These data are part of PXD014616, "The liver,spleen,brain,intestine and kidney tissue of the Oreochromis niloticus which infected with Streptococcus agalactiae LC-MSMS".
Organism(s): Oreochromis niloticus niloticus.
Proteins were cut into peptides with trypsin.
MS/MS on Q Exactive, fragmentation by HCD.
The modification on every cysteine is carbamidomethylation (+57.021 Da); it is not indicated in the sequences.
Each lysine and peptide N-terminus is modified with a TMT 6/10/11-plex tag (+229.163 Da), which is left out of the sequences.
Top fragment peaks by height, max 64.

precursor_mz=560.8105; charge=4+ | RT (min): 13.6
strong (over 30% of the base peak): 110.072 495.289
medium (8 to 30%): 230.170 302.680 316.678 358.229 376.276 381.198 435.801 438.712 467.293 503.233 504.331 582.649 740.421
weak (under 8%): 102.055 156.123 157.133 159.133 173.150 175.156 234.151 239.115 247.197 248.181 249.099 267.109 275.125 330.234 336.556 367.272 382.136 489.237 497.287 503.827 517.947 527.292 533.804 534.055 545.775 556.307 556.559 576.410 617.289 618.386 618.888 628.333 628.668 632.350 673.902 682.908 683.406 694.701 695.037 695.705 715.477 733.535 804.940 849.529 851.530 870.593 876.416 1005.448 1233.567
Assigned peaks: y1 at 376.28, y2 at 733.54, y2++ at 367.27, y3 at 870.59, y3++ at 435.80, y4++ at 504.33, y4+++ at 336.56, y6++ at 618.39, y7++ at 682.91, y8++ at 740.42, y9++ at 804.94, y10+++ at 582.65, y11+++ at 628.33, b1 at 358.23, b2 at 495.29, b3 at 632.35, b3++ at 316.68, b4++ at 381.20, b5 at 876.42, b5++ at 438.71, b6++ at 503.23, b8 at 1233.57, b8++ at 617.29, y7-H2O++ at 673.90, a1 at 330.23, a2 at 467.29, prec-H2O++++ at 556.31, prec-NH3++++ at 556.56, HE-CO internal at 239.12, HE-H2O internal at 249.10, HE internal at 267.11, HH internal at 275.13, HED internal at 382.14, imm E at 102.06, imm H at 110.07, whole tag at 230.17
Proposed peptide: QHHEDEIDHHKK
Reliability: near certain
Theoretical neutral mass: 2239.2066 Da | Mass error: +2.8 ppm | Explained intensity: 79% | Cleavages seen: 10 of 11 | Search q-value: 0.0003 | Protein match: ATPase inhibitor, mitochondrial (atp5if1b, I3J6J8) | Location: 73-84 | Species: Oreochromis niloticus | Precursor neutral mass: 2239.213 Da